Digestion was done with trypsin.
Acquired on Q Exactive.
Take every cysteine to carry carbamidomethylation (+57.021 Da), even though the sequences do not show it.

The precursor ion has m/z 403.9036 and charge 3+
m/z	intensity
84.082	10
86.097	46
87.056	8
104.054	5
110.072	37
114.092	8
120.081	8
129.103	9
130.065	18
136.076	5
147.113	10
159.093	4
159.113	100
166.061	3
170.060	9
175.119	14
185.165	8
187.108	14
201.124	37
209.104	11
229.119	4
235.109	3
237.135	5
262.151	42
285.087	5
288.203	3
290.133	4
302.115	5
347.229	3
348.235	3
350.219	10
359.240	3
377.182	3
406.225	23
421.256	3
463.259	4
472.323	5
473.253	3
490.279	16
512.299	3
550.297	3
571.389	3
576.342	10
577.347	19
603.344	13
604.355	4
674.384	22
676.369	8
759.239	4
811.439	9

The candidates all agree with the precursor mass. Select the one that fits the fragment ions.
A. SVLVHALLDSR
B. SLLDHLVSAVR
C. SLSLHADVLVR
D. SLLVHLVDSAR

Which one? A, SVLVHALLDSR.

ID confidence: 99%
Identified fragments:
175.12 y(1)+
262.15 y(2)+
377.18 y(3)+
603.34 y(5)+
674.38 y(6)+
811.44 y(7)+
406.23 y(7)++
512.30 y(9)++
187.11 b(2)+
159.11 a(2)+
201.12 internal LD-CO
209.10 internal HA
229.12 internal LD
237.14 internal VH
350.22 internal LVH
421.26 internal LVHA
86.10 imm L/I
110.07 imm H